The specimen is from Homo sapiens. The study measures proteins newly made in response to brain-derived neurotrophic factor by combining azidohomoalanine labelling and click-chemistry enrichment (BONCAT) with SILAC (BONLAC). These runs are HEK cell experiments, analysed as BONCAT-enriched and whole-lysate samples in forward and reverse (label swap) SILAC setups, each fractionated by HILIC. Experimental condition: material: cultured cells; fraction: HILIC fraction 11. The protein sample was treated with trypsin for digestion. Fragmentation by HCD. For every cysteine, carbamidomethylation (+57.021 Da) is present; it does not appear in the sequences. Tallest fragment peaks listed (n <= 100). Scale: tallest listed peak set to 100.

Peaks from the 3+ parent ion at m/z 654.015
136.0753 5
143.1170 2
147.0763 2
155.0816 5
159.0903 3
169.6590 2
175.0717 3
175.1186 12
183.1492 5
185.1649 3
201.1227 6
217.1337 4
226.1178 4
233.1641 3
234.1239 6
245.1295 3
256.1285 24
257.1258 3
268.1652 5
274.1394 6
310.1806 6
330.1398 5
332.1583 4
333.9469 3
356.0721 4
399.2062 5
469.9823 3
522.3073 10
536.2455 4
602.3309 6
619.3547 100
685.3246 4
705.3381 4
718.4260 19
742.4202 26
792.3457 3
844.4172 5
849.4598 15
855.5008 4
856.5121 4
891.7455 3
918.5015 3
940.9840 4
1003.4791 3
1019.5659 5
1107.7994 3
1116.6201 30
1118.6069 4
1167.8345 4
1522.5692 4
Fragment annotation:
- 147.0763: a2
- 155.0816: int(PG)
- 175.0717: b2
- 175.1186: y1
- 201.1227: int(LS)
- 226.1178: int(QP)
- 245.1295: int(LM)
- 256.1285: b3-H2O
- 257.1258: int(QQ)
- 268.1652: int(PGL)
- 274.1394: b3
- 310.1806: y5++
- 330.1398: int(SNQ)
- 332.1583: int(PFS)
- 399.2062: int(PGLM)
- 522.3073: y4
- 602.3309: y5-NH3
- 619.3547: y5
- 718.4260: y6
- 844.4172: b8
- 849.4598: y7
- 1019.5659: y9
- 1116.6201: y10
Top hit: SSVLSNQQPGLMVPFSLR - high, 99%
Formula: C86H142N24O26S
Intensity explained: 70%
Bonds covered: 9 of 17
Taxon: Homo sapiens
Observed mass: 1959.023 Da